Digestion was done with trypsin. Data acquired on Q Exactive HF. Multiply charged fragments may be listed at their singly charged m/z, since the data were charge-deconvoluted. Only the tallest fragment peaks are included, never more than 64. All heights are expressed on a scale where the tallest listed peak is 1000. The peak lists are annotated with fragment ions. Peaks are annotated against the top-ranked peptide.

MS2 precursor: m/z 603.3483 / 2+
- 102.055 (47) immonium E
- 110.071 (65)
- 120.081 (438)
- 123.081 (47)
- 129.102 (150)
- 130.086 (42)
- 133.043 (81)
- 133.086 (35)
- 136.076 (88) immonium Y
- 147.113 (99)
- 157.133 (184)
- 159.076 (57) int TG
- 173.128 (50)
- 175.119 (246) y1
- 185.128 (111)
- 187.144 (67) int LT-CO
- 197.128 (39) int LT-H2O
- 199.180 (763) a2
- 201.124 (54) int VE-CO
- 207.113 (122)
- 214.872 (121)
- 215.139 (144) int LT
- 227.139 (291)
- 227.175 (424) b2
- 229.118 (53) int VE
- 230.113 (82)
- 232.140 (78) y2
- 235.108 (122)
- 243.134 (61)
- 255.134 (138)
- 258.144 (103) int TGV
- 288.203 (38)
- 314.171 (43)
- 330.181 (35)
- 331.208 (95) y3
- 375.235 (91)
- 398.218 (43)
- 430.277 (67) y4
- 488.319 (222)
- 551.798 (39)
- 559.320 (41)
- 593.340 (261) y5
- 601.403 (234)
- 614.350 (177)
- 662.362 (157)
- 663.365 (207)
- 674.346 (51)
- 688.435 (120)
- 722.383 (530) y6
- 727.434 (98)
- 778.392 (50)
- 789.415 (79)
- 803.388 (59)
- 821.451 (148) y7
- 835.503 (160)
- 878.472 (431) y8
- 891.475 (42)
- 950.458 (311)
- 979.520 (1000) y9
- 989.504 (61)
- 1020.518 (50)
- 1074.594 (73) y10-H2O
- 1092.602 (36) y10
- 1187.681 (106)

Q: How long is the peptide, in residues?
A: Its length is 11 residues.

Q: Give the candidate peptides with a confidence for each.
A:
1. LLTGVEYVVGR, 0.99

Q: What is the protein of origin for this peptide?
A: Nibrin (NBN, O60934), residues 18 to 28.

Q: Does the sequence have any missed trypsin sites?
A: None present.